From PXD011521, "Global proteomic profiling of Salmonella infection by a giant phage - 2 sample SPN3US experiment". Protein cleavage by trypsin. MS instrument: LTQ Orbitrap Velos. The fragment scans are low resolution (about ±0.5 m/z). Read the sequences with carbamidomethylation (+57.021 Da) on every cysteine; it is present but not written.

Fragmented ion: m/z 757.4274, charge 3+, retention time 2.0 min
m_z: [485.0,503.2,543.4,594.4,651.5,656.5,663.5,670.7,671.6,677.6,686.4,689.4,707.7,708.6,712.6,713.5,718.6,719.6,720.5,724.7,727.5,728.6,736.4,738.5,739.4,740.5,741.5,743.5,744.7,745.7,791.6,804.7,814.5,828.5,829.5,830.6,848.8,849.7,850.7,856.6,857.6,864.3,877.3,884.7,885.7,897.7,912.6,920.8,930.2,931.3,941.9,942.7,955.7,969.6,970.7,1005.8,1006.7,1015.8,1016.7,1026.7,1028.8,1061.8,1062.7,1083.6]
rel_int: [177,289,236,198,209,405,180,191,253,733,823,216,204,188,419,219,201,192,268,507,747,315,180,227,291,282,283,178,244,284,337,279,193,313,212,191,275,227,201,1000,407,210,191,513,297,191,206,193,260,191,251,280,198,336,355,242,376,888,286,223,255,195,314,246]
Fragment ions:
543.4 y5
656.5 y6 +L
727.5 y7 +A
856.6 y8 +E
969.6 y9 +L
791.6 y14++
884.7 y16++ +AD
1015.8 y18++ +FD
677.6 y18+++
503.2 b4
689.4 b6 +AD
594.4 b10++
651.5 b11++ +N
970.7 b17++
1062.7 b19++ +AL
728.6 y7 isotope
857.6 y8 isotope
Best hit: (+26.02)-VDFDADKLKENLEALLVALK
Certainty: leaning
Alternative assignments: none